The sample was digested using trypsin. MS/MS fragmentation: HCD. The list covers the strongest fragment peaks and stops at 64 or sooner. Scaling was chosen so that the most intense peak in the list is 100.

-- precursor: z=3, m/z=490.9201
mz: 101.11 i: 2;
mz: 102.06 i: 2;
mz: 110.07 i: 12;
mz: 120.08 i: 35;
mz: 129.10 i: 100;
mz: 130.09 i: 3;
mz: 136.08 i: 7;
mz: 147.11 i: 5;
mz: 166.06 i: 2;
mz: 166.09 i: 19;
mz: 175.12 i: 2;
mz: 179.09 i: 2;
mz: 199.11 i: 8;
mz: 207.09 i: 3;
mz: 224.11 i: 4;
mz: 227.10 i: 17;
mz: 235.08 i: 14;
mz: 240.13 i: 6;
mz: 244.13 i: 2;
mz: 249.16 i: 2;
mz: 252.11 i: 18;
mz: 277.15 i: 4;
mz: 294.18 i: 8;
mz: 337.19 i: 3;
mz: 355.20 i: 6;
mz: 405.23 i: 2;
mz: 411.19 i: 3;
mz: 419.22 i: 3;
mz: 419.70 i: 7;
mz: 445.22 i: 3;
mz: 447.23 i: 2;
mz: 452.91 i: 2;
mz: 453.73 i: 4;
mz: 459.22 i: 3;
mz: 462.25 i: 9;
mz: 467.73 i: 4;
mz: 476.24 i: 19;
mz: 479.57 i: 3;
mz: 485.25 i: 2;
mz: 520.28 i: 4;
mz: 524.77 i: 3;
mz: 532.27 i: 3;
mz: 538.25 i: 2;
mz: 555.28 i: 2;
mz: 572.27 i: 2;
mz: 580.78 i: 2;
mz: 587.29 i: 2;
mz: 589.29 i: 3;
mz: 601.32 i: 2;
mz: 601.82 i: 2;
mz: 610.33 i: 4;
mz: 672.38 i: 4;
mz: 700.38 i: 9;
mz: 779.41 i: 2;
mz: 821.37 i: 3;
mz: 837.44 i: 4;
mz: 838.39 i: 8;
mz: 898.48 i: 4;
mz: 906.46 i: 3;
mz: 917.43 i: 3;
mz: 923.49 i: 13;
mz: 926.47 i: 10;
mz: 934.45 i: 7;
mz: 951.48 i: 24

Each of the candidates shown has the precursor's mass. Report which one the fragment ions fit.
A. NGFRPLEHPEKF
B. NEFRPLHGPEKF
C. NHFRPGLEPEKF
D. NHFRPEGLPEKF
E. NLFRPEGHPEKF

Candidate D: NHFRPEGLPEKF. Matched b and y ions: 7 for A, 7 for B, 10 for C, 12 for D and 7 for E.

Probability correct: 99%
Peak assignments:
y1+	166.09
y2+	294.18
y4+	520.28
y10++	610.33
y11+++	452.91
b2+	252.11
b4+	555.28
b7+	838.39
b7++	419.70
b8+	951.48
b8++	476.24
b9++	524.77
b10++	589.29
y2-NH3+	277.15
y10-H2O++	601.32
y10-NH3++	601.82
b2-NH3+	235.08
b4-NH3+	538.25
b7-NH3+	821.37
b7-NH3++	411.19
b8-NH3+	934.45
b8-NH3++	467.73
b10-NH3++	580.78
a2+	224.11
a8+	923.49
precursor-NH3+++	485.25
internal-PE-CO	199.11
internal-PE	227.10
internal-PEK-H2O	337.19
internal-PEK	355.20
K immonium	101.11
E immonium	102.06
H immonium	110.07
F immonium	120.08